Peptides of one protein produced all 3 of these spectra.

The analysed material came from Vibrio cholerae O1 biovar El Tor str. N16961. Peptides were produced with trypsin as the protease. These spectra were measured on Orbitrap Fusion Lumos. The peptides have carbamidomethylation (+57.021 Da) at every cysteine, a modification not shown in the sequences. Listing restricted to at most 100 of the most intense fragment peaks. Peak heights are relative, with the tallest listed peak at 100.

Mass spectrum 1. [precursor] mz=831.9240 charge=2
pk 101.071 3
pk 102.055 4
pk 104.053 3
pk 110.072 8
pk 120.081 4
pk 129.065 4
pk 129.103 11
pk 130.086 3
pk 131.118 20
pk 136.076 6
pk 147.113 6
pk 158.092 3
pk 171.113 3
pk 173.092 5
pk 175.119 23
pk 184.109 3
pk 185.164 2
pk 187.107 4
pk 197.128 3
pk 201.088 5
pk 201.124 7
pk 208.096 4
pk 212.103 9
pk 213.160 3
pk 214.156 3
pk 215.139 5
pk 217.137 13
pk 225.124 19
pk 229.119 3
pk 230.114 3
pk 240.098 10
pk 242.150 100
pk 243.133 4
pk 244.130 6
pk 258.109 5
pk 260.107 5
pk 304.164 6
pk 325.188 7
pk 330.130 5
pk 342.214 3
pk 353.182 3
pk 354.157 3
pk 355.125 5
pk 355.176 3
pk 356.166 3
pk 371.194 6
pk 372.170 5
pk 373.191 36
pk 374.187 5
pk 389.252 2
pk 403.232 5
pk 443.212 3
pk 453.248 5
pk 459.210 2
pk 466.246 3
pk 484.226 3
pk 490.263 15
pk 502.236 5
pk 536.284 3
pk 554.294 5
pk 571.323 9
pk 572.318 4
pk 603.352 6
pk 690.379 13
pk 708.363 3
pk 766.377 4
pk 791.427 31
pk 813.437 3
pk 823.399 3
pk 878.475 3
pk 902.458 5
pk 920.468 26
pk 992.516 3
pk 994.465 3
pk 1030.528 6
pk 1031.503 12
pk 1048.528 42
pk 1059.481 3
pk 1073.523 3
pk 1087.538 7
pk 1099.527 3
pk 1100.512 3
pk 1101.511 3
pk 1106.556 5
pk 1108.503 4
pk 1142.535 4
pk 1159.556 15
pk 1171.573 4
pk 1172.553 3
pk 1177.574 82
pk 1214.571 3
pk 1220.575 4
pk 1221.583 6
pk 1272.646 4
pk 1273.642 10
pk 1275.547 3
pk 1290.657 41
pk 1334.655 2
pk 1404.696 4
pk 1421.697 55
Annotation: Q immonium = 101.071, E immonium = 102.055, M immonium = 104.053, y(1)-NH3 = 158.092, y(1) = 175.119, internal SV = 187.107, internal SL = 201.124, a(2) = 214.156, internal IE-CO = 215.139, b(2)-NH3 = 225.124, internal VE = 229.119, internal EQ-CO = 230.114, internal EQ-H2O = 240.098, b(2) = 242.150, internal IE = 243.133, internal EQ = 258.109, internal QM = 260.107, y(2) = 304.164, internal IEQ-H2O = 353.182, b(3)-H2O = 355.176, b(3)-NH3 = 356.166, internal IEQ = 371.194, b(3) = 373.191, y(3) = 403.232, y(4) = 490.263, internal QMIE = 502.236, y(5) = 603.352, y(6) = 690.379, y(13)-H2O^2 = 766.377, y(7) = 791.427, y(8)-H2O = 902.458, y(8) = 920.468, y(9)-NH3 = 1031.503, y(9) = 1048.528, y(10)-H2O = 1159.556, y(10) = 1177.574, y(11)-H2O = 1272.646, y(11) = 1290.657, y(12) = 1421.697
Putative IDs:
  LQMIEQETSLSVER (prob. 99%)

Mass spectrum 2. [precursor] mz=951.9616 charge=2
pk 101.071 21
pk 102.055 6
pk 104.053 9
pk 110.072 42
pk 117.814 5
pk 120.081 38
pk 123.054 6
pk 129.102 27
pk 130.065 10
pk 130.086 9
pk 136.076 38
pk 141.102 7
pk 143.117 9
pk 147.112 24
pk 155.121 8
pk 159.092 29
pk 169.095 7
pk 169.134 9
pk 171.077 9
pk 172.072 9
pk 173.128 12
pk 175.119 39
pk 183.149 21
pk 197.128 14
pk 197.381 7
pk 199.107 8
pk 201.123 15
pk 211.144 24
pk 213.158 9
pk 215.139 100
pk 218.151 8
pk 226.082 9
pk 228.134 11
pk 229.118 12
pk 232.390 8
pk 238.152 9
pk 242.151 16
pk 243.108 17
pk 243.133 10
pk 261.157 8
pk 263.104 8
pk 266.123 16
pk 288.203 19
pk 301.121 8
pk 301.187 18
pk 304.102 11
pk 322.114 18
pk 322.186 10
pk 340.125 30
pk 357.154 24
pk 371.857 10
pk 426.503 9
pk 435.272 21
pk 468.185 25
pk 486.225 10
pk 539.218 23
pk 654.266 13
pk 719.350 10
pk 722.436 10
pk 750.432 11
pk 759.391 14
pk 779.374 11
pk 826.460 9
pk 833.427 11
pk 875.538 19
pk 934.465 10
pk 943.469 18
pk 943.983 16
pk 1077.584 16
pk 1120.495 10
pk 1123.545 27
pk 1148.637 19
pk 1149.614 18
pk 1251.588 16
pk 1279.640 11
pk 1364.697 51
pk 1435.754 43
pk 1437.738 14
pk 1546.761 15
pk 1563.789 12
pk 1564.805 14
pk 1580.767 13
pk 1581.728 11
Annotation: Q immonium = 101.071, E immonium = 102.055, H immonium = 110.072, F immonium = 120.081, y(1) = 175.119, b(3)-H2O = 322.114, y(2) = 322.186, b(3) = 340.125, y(3) = 435.272, b(4) = 468.185, b(5) = 539.218, y(7) = 875.538, y(9) = 1077.584, y(10) = 1148.637, y(12) = 1364.697, y(13) = 1435.754, y(14)-NH3 = 1546.761, y(14) = 1563.789, y(14) iso1 = 1564.805, b(15) = 1581.728
Putative IDs:
  DSHQASEASDLVLDIFR (prob. 99%)

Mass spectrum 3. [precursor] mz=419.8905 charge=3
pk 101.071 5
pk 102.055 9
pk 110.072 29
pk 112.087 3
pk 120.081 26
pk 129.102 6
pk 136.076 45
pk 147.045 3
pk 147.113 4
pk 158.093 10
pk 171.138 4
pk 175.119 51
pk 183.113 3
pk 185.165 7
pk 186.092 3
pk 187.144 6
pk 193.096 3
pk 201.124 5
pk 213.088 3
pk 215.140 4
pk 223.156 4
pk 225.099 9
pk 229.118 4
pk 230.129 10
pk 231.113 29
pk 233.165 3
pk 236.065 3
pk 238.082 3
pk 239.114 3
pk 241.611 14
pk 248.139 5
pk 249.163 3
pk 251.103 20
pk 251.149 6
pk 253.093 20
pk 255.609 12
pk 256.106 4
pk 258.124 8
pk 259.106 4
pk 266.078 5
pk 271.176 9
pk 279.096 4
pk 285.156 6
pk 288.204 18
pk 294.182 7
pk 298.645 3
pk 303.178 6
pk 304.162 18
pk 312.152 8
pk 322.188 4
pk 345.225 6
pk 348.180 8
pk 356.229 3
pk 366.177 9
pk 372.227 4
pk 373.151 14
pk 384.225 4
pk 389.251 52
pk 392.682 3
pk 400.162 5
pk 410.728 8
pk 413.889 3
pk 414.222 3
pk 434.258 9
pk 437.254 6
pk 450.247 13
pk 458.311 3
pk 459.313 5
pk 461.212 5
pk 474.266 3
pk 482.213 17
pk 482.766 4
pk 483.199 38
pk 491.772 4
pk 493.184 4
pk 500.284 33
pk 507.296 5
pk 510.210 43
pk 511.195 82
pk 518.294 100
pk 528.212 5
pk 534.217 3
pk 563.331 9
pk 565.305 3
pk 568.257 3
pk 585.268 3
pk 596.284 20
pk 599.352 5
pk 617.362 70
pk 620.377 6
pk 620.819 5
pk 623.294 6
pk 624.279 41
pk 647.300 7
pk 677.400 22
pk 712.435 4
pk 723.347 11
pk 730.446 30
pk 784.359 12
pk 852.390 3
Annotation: a(1) = 101.071, E immonium = 102.055, H immonium = 110.072, R-NH3 immonium = 112.087, F immonium = 120.081, y(1)-NH3 = 158.093, y(1) = 175.119, internal TL-CO = 187.144, internal VE-CO = 201.124, internal TL = 215.140, internal HL-CO = 223.156, internal DH-CO = 225.099, internal VE = 229.118, a(2) = 248.139, internal HL = 251.149, internal DH = 253.093, b(4)-H2O^2 = 255.609, b(2)-H2O = 258.124, b(2)-NH3 = 259.106, y(2)-NH3 = 271.176, y(2) = 288.204, b(5)-H2O^2 = 312.152, internal DHL = 366.177, y(3)-NH3 = 372.227, b(3)-H2O = 373.151, y(3) = 389.251, internal FDH = 400.162, precursor-H2O^3 = 413.889, precursor-H2O^3 iso1 = 414.222, y(7)^2 = 434.258, y(8)-H2O^2 = 482.766, y(8)^2 = 491.772, y(4)-H2O = 500.284, b(4)-H2O = 510.210, b(4)-NH3 = 511.195, y(4) = 518.294, y(9)^2 = 565.305, y(5)-H2O = 599.352, y(5) = 617.362, b(5)-H2O = 623.294, b(5)-NH3 = 624.279, y(6)-H2O = 712.435, b(6)-NH3 = 723.347, y(6) = 730.446, b(7)-NH3 = 852.390
Putative IDs:
  QFDHLVETLR (prob. 99%)

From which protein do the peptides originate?
RNA polymerase sigma factor RpoD (rpoD, Q9KUK1).

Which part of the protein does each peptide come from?
DSHQASEASDLVLDIFR (253-269), QFDHLVETLR (277-286), LQMIEQETSLSVER (356-369).

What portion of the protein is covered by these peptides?
7% of the protein: 41 of 625 residues.